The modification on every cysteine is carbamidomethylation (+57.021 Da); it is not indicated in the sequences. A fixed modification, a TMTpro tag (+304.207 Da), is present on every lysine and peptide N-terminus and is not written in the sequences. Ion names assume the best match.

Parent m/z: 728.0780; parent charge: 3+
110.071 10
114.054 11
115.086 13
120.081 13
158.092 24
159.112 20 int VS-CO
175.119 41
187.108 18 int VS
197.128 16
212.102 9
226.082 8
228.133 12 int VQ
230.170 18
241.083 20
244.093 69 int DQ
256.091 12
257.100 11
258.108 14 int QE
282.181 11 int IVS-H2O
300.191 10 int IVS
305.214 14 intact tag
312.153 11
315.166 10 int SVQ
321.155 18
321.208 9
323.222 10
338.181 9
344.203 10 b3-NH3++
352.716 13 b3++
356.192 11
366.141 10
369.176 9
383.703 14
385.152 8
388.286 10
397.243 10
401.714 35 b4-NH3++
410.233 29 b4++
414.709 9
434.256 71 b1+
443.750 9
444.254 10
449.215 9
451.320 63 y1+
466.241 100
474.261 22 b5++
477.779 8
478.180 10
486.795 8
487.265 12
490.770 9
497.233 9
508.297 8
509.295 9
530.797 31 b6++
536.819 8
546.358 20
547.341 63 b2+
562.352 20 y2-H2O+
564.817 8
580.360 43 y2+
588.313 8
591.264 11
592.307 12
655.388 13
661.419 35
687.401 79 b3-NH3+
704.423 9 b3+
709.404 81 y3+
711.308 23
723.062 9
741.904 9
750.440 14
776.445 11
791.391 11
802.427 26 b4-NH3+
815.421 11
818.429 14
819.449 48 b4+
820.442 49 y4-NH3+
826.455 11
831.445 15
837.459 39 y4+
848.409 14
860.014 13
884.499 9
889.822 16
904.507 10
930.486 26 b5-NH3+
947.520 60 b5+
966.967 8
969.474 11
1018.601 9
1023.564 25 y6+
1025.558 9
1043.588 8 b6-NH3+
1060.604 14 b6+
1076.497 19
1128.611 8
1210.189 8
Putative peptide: ELR(+0.98)DQIVSVQEEK, high
Modifications: citrullination on R3 | Molecular formula: C82[13C]14H162N20[15N]4O32 | Monoisotopic mass: 2181.2138 Da | Share of listed intensity explained: 53% | Bonds covered: 11 of 12 | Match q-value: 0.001 | Source protein: Shootin-1 (SHTN1, A0MZ66) | Neutral mass: 2181.212 Da | Residues the ladder does not order: S8-V9

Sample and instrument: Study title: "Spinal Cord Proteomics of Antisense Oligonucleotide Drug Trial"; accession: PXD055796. Organism: Homo sapiens. Recorded for this sample: run type: fraction series; material: spinal cord tissue; extract: high-pH reversed-phase peptide fraction; fraction: 55. Proteolysis was carried out with trypsin. MS instrument: Orbitrap Astral | fragmentation: HCD.